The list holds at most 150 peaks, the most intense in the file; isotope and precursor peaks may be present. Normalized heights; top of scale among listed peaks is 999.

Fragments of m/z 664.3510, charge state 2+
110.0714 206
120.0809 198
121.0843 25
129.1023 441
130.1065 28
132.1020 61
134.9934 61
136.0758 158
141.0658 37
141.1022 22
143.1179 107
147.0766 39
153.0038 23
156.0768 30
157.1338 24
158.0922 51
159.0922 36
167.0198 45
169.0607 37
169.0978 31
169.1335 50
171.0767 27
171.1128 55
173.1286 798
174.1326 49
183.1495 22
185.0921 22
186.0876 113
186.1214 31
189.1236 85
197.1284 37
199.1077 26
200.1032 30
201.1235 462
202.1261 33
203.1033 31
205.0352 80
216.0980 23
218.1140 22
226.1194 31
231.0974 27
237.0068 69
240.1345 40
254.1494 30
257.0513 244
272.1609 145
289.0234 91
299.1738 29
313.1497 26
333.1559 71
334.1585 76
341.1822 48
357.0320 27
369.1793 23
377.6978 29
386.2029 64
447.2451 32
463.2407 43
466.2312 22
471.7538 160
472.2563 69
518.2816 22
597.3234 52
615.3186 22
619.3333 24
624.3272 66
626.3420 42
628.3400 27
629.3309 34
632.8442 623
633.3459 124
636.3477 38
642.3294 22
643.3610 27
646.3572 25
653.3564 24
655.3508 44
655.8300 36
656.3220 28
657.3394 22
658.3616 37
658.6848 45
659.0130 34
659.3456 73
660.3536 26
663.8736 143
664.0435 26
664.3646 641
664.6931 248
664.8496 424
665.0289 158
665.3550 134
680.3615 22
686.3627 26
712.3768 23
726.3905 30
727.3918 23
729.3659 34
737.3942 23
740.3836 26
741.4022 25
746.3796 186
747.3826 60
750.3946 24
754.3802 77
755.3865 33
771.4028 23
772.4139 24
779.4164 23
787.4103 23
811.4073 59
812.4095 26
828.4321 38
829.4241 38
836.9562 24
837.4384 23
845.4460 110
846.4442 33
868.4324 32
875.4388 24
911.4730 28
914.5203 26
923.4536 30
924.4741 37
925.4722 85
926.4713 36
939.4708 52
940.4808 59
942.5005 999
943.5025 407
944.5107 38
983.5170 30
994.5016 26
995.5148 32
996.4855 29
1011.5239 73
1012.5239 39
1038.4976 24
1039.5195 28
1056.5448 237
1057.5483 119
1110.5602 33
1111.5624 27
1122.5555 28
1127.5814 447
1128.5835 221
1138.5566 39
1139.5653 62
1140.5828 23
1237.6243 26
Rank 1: TVANPVSRDAQGL
Confidence in the match: 99%
Precursor error: -1.3 ppm | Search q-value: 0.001 | Species: Homo sapiens | Neutral mass: 1326.687 Da | Order not fixed by the main ion series: T1-V2, R8-D9
Annotated peaks:
132.1020: y1
189.1236: y2
659.3456: y6
746.3796: y7
845.4460: y8
942.5005: y9
471.7538: y9 2+
1056.5448: y10
1127.5814: y11
201.1235: b2
272.1609: b3
386.2029: b4
940.4808: b9
1011.5239: b10
171.1128: y2-H2O
299.1738: y3-H2O
925.4722: y9-NH3
463.2407: y9-NH3 2+
1039.5195: y10-NH3
1110.5602: y11-NH3
254.1494: b3-H2O
369.1793: b4-NH3
466.2312: b5-NH3
923.4536: b9-NH3
994.5016: b10-NH3
1122.5555: b11-NH3
173.1286: a2
655.3508: p-H2O 2+
158.0922: internal AN-CO
169.1335: internal PV-CO
186.0876: internal AN
197.1284: internal PV
200.1032: internal AQ
174.1326: a2 13C
202.1261: b2 13C
472.2563: y9 2+ 13C
660.3536: y6 13C
747.3826: y7 13C
846.4442: y8 13C
926.4713: y9-NH3 13C
943.5025: y9 13C
944.5107: y9 13C2
1012.5239: b10 13C
1057.5483: y10 13C
1111.5624: y11-NH3 13C
1128.5835: y11 13C

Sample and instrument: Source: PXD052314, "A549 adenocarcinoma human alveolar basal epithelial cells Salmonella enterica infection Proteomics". The study's record names Escherichia coli and Homo sapiens. Experimental condition: strain: A549; material: cells. Enzyme field: none; sample not digested. Mass spectrometer: Orbitrap Exploris 480. Fragmentation method: HCD.